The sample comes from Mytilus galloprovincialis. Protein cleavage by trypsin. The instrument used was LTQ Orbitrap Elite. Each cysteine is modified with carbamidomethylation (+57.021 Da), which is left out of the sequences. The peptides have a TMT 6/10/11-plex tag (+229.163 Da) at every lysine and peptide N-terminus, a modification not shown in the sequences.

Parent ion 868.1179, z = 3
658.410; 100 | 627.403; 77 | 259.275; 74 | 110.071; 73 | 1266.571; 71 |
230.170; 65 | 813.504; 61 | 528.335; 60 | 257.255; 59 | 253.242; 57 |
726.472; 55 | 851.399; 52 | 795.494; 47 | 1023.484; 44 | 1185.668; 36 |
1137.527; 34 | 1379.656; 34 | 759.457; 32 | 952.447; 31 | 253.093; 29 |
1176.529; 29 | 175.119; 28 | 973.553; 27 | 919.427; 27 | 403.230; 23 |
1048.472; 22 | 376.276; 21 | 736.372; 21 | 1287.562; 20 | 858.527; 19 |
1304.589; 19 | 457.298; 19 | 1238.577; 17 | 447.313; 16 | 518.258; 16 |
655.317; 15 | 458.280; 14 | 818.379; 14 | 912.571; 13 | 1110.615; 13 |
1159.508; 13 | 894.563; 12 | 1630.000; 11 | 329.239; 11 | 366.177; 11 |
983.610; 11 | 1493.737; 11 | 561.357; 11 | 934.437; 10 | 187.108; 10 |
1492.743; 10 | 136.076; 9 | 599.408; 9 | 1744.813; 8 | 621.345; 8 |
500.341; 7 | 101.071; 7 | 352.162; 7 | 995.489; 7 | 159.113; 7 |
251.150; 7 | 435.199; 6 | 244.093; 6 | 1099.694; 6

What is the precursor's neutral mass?
Applying (m/z − 1.00728) × 3 yields 2601.332 Da.

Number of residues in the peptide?
It contains 21 residues.

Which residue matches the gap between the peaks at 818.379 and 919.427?
The two peaks differ by 101.048; this matches threonine (T), residue mass 101.048.

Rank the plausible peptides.
VQAVVSVASDLQQETYHDIDR
Conf.: 99%
Not ruled out: -

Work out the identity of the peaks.
imm Q (101.071); imm H (110.071); imm Y (136.076); VS-CO internal (159.113); y(1) (175.119); VS internal (187.108); intact tag (230.170); HD internal (253.093); b(1) (329.239); HDI internal (366.177); y(3) (403.230); b(2) (457.298); a(3) (500.341); y(4) (518.258); b(3) (528.335); a(4) (599.408); b(4) (627.403); y(5) (655.317); b(5) (726.472); b(6)-H2O (795.494); b(6) (813.504); y(6) (818.379); b(7)-H2O (894.563); b(7) (912.571); y(7) (919.427); b(8) (983.610); y(8) (1048.472); y(9)-NH3 (1159.508); y(9) (1176.529); b(10) (1185.668); y(10)-NH3 (1287.562); y(10) (1304.589)
Apparently also in the isolation window: LDYDDTANELLHDVTPNAK/3 at m/z 868.12, with y(1) (376.276); y(2) (447.313); b(2) (458.280); y(3) (561.357); b(3) (621.345); y(4) (658.410); b(4) (736.372); y(5) (759.457); b(5) (851.399); y(6) (858.527); b(6) (952.447); y(7) (973.553); b(7) (1023.484); y(8) (1110.615); b(8) (1137.527); b(9) (1266.571); b(10) (1379.656); b(11) (1492.743)